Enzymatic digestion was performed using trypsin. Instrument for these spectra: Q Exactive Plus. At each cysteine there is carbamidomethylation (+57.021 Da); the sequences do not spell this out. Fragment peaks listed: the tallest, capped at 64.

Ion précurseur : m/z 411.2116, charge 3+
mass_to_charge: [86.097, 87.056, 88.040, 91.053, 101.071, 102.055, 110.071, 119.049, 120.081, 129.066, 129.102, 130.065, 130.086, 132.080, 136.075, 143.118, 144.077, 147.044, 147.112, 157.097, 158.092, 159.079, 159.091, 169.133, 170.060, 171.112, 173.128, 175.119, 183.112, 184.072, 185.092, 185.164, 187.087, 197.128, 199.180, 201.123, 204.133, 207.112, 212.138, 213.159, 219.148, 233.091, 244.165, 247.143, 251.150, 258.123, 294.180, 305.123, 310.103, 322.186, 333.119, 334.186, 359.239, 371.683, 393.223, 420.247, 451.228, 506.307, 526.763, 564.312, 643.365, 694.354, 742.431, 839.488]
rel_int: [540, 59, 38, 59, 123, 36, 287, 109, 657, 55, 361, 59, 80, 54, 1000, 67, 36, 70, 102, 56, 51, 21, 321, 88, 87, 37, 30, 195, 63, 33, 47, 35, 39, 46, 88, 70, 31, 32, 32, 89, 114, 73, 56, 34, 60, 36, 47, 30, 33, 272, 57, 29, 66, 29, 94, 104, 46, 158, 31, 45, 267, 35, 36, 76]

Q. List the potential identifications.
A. YNDPVHLFAR
Confidence in the match: 99%

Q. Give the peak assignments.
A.
86.097	Imm-L/I
87.056	Imm-N
88.040	Imm-D
110.071	Imm-H
120.081	Imm-F
136.075	Imm-Y
158.092	y1-NH3
169.133	int(PV-CO)
175.119	y1
197.128	int(PV)
251.150	int(HL)
322.186	y5^2
334.186	int(PVH)
393.223	y3
420.247	y7^2
506.307	y4
643.365	y5
742.431	y6
839.488	y7

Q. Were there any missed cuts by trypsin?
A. Zero.

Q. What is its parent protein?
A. Cell division control protein 73 C-terminal domain-containing protein (PTTT1_LOCUS8496, A0A8J9S3T6), residues 389 to 398.